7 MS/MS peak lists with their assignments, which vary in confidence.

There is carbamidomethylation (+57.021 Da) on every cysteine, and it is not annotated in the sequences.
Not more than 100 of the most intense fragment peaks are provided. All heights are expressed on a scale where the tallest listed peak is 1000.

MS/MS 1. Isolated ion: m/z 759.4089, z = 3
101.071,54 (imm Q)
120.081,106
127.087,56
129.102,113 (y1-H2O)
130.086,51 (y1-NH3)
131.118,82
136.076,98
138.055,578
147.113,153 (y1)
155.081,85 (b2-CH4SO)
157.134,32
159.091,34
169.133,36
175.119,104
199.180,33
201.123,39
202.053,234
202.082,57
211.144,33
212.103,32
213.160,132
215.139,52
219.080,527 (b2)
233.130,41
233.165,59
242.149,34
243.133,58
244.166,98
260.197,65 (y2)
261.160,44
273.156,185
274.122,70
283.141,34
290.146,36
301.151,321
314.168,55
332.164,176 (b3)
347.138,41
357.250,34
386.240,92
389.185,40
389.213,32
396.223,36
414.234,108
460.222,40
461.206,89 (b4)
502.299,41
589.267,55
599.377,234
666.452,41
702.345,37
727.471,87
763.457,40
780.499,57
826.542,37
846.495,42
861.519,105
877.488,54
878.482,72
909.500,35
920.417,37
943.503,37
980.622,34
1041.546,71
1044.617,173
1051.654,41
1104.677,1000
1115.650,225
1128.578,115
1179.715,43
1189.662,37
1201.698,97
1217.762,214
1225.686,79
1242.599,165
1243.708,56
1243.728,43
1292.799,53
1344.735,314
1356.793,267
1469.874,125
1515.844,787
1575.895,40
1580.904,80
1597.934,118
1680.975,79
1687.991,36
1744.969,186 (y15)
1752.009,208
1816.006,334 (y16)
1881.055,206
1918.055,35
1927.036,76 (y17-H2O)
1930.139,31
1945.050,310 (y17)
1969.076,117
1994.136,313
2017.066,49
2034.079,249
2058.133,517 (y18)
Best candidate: AM[Oxidation]LEAMQPLQAAM[Dioxidation]VKLELLK
Confidence: 20%
Other possibilities: AM[Oxidation]LEAM[Dioxidation]QPLQAAMVKLELLK - 15%

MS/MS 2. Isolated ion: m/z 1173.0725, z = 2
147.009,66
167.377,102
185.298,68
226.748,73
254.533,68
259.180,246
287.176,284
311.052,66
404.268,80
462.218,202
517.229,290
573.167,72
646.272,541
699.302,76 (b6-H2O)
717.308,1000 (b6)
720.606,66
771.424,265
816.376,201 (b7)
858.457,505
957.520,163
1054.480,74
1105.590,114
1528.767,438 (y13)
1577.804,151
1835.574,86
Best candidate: HYADMVVGVEEDNLVLFHEK isolated at M+1
Confidence: 35%

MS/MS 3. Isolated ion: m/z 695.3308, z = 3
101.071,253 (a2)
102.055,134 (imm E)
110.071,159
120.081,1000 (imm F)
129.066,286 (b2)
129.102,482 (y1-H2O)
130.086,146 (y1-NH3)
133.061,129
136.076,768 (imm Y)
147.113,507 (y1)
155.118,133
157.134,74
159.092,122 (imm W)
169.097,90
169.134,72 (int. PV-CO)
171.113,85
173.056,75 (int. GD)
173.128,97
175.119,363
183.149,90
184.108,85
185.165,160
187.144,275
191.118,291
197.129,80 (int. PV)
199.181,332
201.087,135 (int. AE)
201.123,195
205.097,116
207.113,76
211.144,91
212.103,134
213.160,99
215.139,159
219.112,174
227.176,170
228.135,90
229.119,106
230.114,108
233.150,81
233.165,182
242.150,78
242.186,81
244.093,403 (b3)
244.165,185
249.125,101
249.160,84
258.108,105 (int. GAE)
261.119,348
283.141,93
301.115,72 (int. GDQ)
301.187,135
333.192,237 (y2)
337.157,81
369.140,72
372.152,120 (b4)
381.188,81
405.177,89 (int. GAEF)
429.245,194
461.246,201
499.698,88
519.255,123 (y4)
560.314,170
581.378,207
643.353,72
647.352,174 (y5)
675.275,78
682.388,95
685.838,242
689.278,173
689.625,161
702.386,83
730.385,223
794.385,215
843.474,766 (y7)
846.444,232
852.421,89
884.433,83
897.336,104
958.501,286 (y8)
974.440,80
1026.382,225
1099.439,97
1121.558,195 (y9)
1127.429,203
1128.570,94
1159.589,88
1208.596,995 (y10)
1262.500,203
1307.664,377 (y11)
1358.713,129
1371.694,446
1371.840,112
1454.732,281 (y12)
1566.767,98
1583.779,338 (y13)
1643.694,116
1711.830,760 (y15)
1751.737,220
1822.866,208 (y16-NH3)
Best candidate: AGDQGAEFVSYDPVKGEWK isolated at M+1
Confidence: 99%
Intensity explained: 48%

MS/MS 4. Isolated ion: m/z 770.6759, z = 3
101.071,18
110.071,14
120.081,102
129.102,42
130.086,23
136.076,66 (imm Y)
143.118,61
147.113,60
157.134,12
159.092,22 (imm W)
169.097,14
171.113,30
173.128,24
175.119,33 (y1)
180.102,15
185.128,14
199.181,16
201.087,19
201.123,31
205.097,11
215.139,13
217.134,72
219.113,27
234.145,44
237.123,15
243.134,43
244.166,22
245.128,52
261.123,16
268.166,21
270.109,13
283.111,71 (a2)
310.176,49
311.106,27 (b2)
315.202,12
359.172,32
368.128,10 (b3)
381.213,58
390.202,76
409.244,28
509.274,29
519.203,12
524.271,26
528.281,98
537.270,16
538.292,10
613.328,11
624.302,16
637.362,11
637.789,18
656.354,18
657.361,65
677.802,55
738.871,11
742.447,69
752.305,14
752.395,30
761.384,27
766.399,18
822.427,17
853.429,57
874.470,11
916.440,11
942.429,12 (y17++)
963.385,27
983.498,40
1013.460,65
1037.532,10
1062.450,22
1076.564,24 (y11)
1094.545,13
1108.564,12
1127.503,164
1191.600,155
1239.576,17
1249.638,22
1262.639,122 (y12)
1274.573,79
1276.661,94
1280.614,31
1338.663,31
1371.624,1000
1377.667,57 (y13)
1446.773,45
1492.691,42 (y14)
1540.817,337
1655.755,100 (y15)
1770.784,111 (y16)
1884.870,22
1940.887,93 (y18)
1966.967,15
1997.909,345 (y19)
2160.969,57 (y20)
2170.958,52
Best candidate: M[Oxidation]YGGLDYDDWGYGLGGGRPSR isolated at M+2
Confidence: 99%
Intensity explained: 23%

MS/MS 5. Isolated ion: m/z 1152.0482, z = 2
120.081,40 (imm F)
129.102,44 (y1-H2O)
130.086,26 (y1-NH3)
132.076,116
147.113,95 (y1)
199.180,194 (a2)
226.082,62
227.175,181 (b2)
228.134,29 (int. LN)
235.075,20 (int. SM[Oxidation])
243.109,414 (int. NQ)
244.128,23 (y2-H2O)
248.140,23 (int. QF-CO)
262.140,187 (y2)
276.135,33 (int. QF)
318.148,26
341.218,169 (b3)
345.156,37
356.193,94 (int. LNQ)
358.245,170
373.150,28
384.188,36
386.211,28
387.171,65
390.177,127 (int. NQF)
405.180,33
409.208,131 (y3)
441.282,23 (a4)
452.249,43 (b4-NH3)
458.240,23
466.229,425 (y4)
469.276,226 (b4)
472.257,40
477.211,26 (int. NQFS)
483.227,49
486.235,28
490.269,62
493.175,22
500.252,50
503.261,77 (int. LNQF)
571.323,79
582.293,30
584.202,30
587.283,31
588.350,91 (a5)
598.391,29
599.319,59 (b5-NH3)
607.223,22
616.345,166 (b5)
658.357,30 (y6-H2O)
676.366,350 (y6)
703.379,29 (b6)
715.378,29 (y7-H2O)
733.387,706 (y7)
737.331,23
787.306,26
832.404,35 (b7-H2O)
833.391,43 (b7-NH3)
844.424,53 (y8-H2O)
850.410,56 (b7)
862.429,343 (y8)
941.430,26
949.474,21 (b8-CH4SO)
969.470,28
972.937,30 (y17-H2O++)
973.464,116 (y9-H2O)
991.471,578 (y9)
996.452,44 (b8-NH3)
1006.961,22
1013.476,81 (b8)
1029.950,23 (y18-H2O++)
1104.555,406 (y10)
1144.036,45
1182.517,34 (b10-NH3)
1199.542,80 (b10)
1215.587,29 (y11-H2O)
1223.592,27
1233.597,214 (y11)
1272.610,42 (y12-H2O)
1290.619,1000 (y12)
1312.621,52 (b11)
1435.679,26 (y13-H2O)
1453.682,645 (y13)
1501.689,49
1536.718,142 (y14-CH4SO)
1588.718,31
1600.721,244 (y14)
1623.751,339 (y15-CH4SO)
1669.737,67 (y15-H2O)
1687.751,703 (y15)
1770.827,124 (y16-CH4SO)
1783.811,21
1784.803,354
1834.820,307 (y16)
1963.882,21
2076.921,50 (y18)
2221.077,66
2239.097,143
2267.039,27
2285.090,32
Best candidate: LLNQFSM[Oxidation]YGEIEEGPLGFDK
Confidence: 75%

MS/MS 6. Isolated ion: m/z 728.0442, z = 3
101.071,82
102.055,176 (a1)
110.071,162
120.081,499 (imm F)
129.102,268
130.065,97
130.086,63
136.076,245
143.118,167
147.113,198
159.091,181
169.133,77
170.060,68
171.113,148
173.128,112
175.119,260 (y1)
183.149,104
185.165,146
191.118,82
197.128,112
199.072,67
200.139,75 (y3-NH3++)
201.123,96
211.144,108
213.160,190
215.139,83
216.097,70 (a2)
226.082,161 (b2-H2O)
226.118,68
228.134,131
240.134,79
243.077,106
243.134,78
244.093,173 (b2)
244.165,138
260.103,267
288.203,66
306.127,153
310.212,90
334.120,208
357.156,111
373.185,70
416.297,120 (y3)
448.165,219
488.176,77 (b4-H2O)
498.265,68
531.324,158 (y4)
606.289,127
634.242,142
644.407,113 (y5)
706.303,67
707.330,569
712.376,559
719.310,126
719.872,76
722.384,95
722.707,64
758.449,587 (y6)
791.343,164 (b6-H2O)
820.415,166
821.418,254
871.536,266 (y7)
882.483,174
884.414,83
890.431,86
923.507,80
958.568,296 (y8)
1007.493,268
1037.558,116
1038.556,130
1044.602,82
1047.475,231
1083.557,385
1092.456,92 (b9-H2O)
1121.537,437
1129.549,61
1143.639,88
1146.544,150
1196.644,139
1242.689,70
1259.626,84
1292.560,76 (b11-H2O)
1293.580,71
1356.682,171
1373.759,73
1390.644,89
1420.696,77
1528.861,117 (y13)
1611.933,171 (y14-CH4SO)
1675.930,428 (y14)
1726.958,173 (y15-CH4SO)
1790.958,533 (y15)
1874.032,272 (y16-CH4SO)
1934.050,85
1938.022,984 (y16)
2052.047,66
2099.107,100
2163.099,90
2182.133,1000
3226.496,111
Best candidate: ENFDFRPGM[Oxidation]ISINLDLKR isolated at M+1
Confidence: 75%
Other possibilities: ENFDFRP[Oxidation]GMISINLDLKR isolated at M+1 - 25%
Protein match: S-adenosylmethionine synthase (LOC104217161, A0A1U7VGZ4)

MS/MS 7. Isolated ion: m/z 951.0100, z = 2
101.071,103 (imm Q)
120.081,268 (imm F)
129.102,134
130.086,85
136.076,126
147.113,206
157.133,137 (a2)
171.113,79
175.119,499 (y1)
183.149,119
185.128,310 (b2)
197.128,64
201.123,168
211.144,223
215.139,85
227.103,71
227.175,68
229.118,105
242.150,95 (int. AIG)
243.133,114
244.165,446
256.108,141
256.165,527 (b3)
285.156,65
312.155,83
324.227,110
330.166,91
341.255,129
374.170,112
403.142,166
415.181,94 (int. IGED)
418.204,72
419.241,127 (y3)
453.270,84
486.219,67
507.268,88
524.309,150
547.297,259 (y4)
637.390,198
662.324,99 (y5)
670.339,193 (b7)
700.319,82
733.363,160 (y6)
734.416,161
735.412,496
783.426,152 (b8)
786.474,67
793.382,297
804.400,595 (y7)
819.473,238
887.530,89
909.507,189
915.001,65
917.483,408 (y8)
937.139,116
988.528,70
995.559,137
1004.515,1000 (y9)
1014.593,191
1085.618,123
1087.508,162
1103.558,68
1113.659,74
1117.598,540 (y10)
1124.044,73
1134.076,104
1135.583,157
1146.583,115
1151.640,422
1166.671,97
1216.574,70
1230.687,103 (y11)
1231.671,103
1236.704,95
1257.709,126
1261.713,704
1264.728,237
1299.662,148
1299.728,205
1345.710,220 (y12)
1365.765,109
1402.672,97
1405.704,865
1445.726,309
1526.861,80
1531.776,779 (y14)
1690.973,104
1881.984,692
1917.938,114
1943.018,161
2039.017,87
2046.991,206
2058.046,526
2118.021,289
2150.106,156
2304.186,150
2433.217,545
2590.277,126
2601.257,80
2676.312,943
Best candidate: LAAIGEDLLSIAADQPFR isolated at M+1
Confidence: 99%
Intensity explained: 31%

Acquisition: Species sampled: Nicotiana benthamiana. The study isolates plant Cajal bodies from Nicotiana benthamiana leaves by fluorescence-activated nuclei and particle sorting of coilin-GFP-labelled particles and profiles them by label-free proteomics against nuclear input and negative-control samples. TurboID proximity labelling with Cajal body proteins as baits, against free TurboID, complements the isolated proteome. The deposited runs are search-engine peak list partitions, each pooling spectra from all samples of one experiment. Digestion enzyme: trypsin. Fragment peaks have been charge-reduced to 1+ wherever their charge could be determined.